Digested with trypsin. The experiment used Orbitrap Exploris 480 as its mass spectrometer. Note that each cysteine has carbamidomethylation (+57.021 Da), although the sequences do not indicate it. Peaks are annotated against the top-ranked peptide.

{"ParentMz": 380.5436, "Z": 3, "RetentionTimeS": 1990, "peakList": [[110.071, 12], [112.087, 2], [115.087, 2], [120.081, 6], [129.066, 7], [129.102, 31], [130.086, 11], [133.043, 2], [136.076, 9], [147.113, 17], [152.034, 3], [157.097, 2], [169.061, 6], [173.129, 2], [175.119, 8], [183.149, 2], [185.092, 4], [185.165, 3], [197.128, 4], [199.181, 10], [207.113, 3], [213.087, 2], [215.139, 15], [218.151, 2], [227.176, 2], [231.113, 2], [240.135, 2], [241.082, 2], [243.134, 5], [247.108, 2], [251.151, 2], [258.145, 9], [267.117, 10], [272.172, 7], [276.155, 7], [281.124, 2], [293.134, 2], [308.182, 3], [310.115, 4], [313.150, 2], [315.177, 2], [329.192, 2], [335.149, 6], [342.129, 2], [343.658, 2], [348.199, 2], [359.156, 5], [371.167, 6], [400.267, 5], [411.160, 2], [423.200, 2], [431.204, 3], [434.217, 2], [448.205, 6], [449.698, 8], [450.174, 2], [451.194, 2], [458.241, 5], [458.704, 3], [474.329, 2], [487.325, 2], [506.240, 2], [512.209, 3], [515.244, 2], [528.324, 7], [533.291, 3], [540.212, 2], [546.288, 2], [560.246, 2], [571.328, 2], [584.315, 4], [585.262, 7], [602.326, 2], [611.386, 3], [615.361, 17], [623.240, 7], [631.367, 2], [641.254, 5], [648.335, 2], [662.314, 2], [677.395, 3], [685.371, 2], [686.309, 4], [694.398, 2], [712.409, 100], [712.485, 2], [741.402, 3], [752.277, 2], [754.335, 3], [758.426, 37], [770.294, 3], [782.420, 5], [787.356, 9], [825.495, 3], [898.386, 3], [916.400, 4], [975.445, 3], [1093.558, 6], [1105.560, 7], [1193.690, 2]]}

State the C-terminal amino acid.
It is arginine (R).

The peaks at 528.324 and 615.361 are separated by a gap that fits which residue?
The observed gap, 87.037, agrees with the residue mass of serine (S), 87.032.

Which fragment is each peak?
y1 +R = 175.119 | y2 +P = 272.172 | y3 +K = 400.267 | y4 +Q = 528.324 | y5 +S = 615.361 | y5²⁺ = 308.182 | y6 +P = 712.409 | y7 +I = 825.495 | y6-H2O = 694.398 | y6-NH3²⁺ = 348.199 | y9-NH3²⁺ = 533.291 | b2-NH3 = 169.061 | internal PSQ = 313.150 | immonium R-NH3 = 112.087

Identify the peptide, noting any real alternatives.
GQEIPSQKPR
Assignment confidence: 0.99
Likely also present: LLETTHGDEK (3+, m/z 381.53): y1 = 147.113 | b2 = 227.176 | y2 = 276.155 | y4 = 448.205 | y5 = 585.262 | y6 = 686.309 | y7 = 787.356 | y8 = 916.400